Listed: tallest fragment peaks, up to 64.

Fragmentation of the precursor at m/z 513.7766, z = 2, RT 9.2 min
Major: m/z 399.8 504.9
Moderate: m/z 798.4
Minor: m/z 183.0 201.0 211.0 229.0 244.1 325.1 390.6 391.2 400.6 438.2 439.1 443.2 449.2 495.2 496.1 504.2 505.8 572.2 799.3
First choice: EVPEEAKPK (prob. 99%)
Modified residues: none
Theoretical neutral mass: 1025.5393 Da
Error: -0.7 ppm
Share of listed intensity explained: 91%
Backbone bonds with an ion: 3 of 8
Precursor neutral mass: 1025.539 Da
Stretches of unproven order: P3-K7, P8-K9
Ion assignments: 201.0 [a(2)], 211.0 [b(2)-H2O], 229.0 [b(2)], 244.1 [y(2)], 390.6 [y(7)-H2O++], 399.8 [y(7)++], 438.2 [b(4)-NH3], 439.1 [b(4)-NH3 iso1], 449.2 [y(8)++], 504.9 [prec-H2O++], 798.4 [y(7)], 799.3 [y(7) iso1]

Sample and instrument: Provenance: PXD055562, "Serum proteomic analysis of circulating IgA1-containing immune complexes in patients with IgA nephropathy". The sample: organism: Homo sapiens; material: blood serum; extract: polymeric IgA1 fraction. Digest: trypsin. The measurements were made on LTQ Orbitrap Velos. The fragment scans are low resolution (about ±0.5 m/z).